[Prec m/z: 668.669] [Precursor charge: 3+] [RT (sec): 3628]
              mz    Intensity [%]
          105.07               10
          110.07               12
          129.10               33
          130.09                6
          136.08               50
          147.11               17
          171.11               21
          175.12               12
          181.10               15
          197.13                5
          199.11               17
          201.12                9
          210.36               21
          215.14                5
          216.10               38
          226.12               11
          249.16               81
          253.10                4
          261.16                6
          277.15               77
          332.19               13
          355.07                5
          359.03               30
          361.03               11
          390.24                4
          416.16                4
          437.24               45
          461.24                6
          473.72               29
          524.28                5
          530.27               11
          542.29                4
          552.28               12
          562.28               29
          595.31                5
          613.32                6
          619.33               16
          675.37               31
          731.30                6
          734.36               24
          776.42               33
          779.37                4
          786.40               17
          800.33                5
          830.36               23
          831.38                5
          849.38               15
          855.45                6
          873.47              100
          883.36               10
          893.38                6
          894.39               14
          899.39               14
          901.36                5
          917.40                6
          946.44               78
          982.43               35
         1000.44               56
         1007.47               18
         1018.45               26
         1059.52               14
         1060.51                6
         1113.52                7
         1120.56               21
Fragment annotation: 147.11 (y1), 261.16 (y2), 332.19 (y3), 461.24 (y4), 562.28 (y5), 675.37 (y6), 776.42 (y7), 873.47 (y8), 437.24 (y8++), 552.28 (b5), 917.40 (b8), 1018.45 (b9), 129.10 (y1-H2O), 130.09 (y1-NH3), 855.45 (y8-H2O), 899.39 (b8-H2O), 1000.44 (b9-H2O), 1113.52 (b10-H2O), 524.28 (a5), 171.11 (int(PT-CO)), 181.10 (int(PT-H2O)), 197.13 (int(TI-H2O)), 199.11 (int(PT)), 201.12 (int(SI)), 215.14 (int(TI)), 253.10 (int(HD)), 613.32 (int(PTLTEA)), 110.07 (immonium H), 136.08 (immonium Y)
Proposed peptide: VN[+0.9840]SIHDYSTIPTLTEANK (0.95)
Monoisotopic mass: 2002.9848 Da
Intensity explained: 47%
Bond coverage: 11 of 17
Neutral mass: 2002.985 Da
Order not shown by the fragments: V1-H5, D6-S8

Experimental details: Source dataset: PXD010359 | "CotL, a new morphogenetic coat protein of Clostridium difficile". Source organism: Clostridioides difficile 630. Experimental condition: strain: 630; material: spores; extract: total spore proteins, urea 8 M. Protease: trypsin. Setup: Q Exactive HF, HCD.